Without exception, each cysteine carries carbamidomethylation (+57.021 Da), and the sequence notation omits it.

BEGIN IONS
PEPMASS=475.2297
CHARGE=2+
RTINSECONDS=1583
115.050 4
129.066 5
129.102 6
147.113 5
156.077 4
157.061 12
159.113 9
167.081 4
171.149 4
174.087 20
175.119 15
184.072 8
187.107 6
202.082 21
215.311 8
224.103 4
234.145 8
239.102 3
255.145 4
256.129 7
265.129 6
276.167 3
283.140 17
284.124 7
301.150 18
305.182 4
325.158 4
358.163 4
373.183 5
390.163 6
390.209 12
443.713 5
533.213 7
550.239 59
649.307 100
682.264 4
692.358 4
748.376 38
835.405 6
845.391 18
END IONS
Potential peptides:
- NSVVCNTR | near certain, 99%
PTMs: only the fixed ones | Chemical formula: C36H64N14O14S | Error: +0.1 ppm | Backbone bonds with an ion: 7 of 7 | Precursor neutral mass: 948.445 Da | Order not fixed by the main ion series: none
Labelled peaks: 159.113 [int(SV-CO)]; 174.087 [a2]; 175.119 [y1]; 184.072 [b2-H2O]; 187.107 [int(SV)]; 202.082 [b2]; 276.167 [y2]; 283.140 [b3-H2O]; 284.124 [b3-NH3]; 301.150 [b3]; 325.158 [y5^2+]; 373.183 [y3-NH3]; 390.209 [y3]; 533.213 [y4-NH3]; 550.239 [y4]; 649.307 [y5]; 748.376 [y6]; 835.405 [y7]

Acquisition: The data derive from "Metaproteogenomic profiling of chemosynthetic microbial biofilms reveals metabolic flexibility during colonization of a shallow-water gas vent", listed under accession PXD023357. The sample: organism: microbial mat metagenome (Epsilon- and Gammaproteobacteria); material: filamentous microbial biofilm; setting: shallow-water marine gas vent, about 3 m depth; extract: total protein, Laemmli buffer and urea, in-gel trypsin digest; method: label-free nanoLC-MS/MS, C18, Q Exactive HF, data-dependent acquisition. The sample was digested using trypsin.